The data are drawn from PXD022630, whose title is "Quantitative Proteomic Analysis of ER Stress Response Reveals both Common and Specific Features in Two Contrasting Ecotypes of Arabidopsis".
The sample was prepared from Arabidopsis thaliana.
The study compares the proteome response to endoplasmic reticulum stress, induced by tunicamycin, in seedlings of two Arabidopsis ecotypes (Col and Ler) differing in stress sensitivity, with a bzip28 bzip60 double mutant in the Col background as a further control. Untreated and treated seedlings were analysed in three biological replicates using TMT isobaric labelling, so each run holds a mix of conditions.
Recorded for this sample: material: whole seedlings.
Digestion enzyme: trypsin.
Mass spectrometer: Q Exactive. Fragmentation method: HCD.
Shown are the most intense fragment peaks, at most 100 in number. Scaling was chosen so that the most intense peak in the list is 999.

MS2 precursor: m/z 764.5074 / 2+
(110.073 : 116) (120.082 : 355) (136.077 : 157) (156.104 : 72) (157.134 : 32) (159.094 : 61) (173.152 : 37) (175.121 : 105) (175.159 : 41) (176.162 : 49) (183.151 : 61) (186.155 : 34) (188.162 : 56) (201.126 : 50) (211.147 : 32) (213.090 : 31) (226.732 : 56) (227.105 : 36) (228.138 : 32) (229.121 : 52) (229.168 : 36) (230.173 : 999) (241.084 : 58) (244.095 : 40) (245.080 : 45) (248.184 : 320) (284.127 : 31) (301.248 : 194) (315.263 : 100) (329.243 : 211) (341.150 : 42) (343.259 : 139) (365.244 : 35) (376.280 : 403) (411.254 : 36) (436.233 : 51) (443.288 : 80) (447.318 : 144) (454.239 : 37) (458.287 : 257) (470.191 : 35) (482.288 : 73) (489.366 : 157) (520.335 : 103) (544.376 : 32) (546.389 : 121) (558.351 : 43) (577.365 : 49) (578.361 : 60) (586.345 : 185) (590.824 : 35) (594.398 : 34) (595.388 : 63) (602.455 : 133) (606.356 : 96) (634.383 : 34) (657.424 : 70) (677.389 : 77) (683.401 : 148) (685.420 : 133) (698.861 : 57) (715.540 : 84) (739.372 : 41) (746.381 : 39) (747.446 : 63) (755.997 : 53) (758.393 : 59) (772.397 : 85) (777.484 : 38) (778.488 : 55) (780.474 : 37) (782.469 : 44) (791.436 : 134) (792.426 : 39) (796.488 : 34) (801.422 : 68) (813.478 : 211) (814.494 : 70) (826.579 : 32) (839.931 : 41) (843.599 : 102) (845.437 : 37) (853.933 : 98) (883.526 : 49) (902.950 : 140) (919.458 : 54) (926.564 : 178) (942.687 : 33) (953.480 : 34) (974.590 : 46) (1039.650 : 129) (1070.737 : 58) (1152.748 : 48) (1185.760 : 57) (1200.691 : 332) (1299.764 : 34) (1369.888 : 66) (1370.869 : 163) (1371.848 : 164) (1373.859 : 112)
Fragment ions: 376.280 = y1 +K(tmt), 489.366 = y2 +L, 602.455 = y3 +L, 715.540 = y4 +L, 843.599 = y5 +Q, 1070.737 = y7 +QV, 1185.760 = y8 +D, 343.259 = b1 +(tmt)-L, 458.287 = b2 +D, 586.345 = b3 +Q, 685.420 = b4 +V, 813.478 = b5 +Q, 926.564 = b6 +L, 1039.650 = b7 +L, 1152.748 = b8 +L, 826.579 = y5-NH3, 315.263 = a1, 558.351 = a3, 657.424 = a4, 755.997 = parent-NH3 2+, 230.173 = tag ion, 814.494 = b5 isotope
Interpretation: (tmt)-LDQVQLLLK(tmt) [99%]
Calculated monoisotopic mass: 1526.9802 Da | Intensity explained: 38% | Bond coverage: 8 of 8 | Neutral mass: 1527.000 Da | Stretches of unproven order: none